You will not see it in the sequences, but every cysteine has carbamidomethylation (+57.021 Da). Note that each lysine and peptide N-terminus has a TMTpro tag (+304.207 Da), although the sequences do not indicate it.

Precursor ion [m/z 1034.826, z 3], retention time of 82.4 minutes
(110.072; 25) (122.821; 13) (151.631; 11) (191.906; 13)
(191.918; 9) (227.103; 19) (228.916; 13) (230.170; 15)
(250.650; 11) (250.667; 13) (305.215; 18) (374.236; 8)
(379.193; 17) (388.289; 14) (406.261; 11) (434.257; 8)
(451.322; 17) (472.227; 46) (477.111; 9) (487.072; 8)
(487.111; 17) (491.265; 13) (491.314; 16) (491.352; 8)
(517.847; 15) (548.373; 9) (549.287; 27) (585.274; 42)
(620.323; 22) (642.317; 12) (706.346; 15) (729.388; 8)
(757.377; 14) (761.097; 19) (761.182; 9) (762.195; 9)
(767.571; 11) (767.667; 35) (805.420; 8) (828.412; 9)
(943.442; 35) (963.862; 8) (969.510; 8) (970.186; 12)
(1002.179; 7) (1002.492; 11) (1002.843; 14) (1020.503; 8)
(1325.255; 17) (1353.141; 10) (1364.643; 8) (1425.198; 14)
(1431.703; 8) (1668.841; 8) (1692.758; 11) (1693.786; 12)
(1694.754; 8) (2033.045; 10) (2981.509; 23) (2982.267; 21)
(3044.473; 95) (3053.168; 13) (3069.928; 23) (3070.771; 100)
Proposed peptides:
1. EDAHADPEIQPMKEDDGTFGEY (90%)
Modified residues: only the fixed ones
Intensity explained: 27%
Source protein: Neuronal cell adhesion molecule (Nrcam, Q810U4)
Protein positions: 1156-1177
Taxon: Mus musculus
Measured neutral mass: 3101.456 Da
Peaks accounted for:
| m/z | ion |
|---|---|
| 110.07 | H immonium |
| 305.22 | intact tag |
| 379.19 | b4++ |
| 406.26 | a1 |
| 434.26 | b1 |
| 472.23 | b6++ |
| 549.29 | b2 |
| 585.27 | b8++ |
| 620.32 | b3 |
| 729.39 | a4 |
| 757.38 | b4 |
| 828.41 | b5 |
| 943.44 | b6 |
| 1020.50 | internal-PMKEDD |
| 1692.76 | y12 |

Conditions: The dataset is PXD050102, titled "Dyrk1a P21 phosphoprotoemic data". The sample under study is from Mus musculus. Recorded for this sample: material: whole brain; time: postnatal day 21; extract: phosphopeptide immunoaffinity enrichment. Digestion protease: trypsin. Spectra from Orbitrap Fusion, fragmentation method HCD.